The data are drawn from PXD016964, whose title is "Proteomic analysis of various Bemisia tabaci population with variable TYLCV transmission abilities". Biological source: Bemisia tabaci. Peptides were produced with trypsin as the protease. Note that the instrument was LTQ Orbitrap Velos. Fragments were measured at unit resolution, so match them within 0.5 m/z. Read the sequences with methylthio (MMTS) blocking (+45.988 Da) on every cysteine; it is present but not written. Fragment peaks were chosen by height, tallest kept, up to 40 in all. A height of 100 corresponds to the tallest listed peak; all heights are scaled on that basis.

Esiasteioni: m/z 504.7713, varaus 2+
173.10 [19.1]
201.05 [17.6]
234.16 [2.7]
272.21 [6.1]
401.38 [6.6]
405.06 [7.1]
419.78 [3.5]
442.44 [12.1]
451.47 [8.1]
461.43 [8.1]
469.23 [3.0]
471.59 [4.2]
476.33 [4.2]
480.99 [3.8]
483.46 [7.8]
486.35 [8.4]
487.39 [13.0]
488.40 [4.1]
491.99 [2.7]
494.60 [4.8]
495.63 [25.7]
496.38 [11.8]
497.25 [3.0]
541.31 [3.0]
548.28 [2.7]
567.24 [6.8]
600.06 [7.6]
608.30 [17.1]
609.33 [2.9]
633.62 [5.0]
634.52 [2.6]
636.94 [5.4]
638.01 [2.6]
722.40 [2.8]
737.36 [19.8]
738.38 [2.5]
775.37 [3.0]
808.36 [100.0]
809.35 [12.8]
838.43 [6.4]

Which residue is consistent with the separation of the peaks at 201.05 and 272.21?
Observed difference: 71.16. Matching residue: alanine (A). Residue mass: 71.04.

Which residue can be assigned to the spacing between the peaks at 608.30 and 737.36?
Subtraction gives 129.06, which matches the residue mass of glutamate (E) (129.04).

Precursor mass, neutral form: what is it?
With 1.00728 as the proton mass, (m/z − 1.00728) × 2 = 1007.528 Da.

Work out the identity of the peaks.
234.16 is y(2) +SK | 608.30 is y(5) +FNL | 737.36 is y(6) +E | 808.36 is y(7) +A | 201.05 is b(2) +SL | 272.21 is b(3) +A | 548.28 is b(5) +EF | 775.37 is b(7) +NL | 173.10 is a(2) | 461.43 is y(8)++ or y(4) | 495.63 is precursor-H2O++ | 609.33 is y(5) iso1 | 738.38 is y(6) iso1 | 809.35 is y(7) iso1

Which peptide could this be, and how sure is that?
1. SLAEFNLSK, 0.99

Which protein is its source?
VPS37 C-terminal domain-containing protein (BEMITA_LOCUS4866, A0A9P0A756), residues 71 to 79.

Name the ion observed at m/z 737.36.
m/z 737.36 is due to y(6), that is, the last 6 residues (EFNLSK), charge 1+.

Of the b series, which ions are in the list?
b2, b3, b5 and b7.

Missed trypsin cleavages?
No missed sites.